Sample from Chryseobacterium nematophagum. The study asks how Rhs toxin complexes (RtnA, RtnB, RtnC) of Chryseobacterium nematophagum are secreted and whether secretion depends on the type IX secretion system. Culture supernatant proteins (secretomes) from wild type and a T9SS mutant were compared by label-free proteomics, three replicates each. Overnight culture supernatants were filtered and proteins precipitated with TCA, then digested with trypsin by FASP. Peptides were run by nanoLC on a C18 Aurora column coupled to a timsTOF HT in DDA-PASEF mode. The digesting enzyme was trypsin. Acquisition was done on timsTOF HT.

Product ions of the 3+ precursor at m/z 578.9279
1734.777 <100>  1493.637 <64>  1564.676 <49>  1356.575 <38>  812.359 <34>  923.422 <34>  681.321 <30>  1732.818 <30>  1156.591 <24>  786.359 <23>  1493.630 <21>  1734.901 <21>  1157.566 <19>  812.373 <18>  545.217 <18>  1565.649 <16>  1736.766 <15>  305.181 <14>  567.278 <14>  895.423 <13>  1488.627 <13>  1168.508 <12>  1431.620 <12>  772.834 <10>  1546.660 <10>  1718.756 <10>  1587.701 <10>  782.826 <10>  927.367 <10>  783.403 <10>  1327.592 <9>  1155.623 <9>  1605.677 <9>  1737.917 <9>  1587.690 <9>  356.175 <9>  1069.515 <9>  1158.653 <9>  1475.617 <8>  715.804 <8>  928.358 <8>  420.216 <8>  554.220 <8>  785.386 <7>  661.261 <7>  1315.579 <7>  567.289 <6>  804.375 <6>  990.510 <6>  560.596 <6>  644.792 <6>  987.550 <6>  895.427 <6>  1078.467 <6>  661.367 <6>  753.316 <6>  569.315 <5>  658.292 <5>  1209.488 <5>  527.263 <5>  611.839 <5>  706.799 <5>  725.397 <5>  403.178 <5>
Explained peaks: y3 at 305.181 | y4 at 420.216 | y5 at 567.278 | y6 at 681.321 | y7 at 812.359 | y9 at 1078.467 | y10 at 1209.488 | y11 at 1356.575 | y12 at 1493.630 | y13 at 1564.676 | y13(2+) at 782.826 | b7 at 786.359 | b8 at 923.422 | b10 at 1168.508 | b11 at 1315.579 | b11(2+) at 658.292 | b12(2+) at 715.804 | y4-NH3 at 403.178 | y12-H2O at 1475.617 | y13-H2O at 1546.660 | b12-H2O(2+) at 706.799 | a8 at 895.427 | parent at 1734.777 | int(AHF) at 356.175 | int(HFME) at 545.217
Plausible peptides:
1) GLAHFMEHMNFN[+0.9840]GTK	99%
PTMs: deamidation on N12
Monoisotopic mass: 1733.7654 Da
Precursor error: -2.0 ppm
Intensity explained: 51%